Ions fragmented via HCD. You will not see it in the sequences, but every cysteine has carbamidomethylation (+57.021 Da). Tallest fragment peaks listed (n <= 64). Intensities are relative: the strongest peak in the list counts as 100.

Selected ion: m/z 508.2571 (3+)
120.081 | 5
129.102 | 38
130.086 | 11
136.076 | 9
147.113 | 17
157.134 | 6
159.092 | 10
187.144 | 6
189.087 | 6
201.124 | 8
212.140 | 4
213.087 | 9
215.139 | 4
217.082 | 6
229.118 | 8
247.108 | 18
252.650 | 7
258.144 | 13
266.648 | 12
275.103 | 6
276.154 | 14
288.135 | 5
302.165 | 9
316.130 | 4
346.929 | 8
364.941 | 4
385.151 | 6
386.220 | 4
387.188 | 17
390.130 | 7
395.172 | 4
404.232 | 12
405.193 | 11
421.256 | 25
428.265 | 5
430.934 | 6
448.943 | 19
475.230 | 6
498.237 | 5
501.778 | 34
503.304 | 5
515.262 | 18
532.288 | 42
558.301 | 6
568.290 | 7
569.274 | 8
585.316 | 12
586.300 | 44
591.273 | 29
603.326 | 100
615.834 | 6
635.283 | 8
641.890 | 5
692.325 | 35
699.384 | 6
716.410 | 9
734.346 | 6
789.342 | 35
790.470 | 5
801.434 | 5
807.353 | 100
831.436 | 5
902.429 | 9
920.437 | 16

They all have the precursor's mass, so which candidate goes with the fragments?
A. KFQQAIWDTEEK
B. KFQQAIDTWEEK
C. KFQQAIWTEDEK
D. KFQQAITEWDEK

Result: B, KFQQAIDTWEEK. b and y ions matched in the spectrum: 11 for A, 13 for B, 10 for C and 10 for D.

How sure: 99%
Marked peaks: [(120.081, "F immonium"), (129.102, "y1-H2O"), (130.086, "y1-NH3"), (147.113, "y1"), (159.092, "W immonium"), (189.087, "internal DT-CO"), (201.124, "internal ID-CO"), (217.082, "internal DT"), (229.118, "internal ID"), (258.144, "y2-H2O"), (266.648, "b4(2+)"), (276.154, "y2"), (288.135, "internal TW"), (302.165, "b5(2+)"), (316.130, "internal WE"), (386.220, "b3-H2O"), (387.188, "y3-H2O"), (395.172, "y6-H2O(2+)"), (404.232, "b3"), (475.230, "internal FQQA"), (515.262, "b4-NH3"), (532.288, "b4"), (585.316, "b5-H2O"), (586.300, "b5-NH3"), (591.273, "y4"), (603.326, "b5"), (692.325, "y5"), (699.384, "b6-NH3"), (716.410, "b6"), (789.342, "y6-H2O"), (807.353, "y6"), (831.436, "b7"), (902.429, "y7-H2O"), (920.437, "y7")]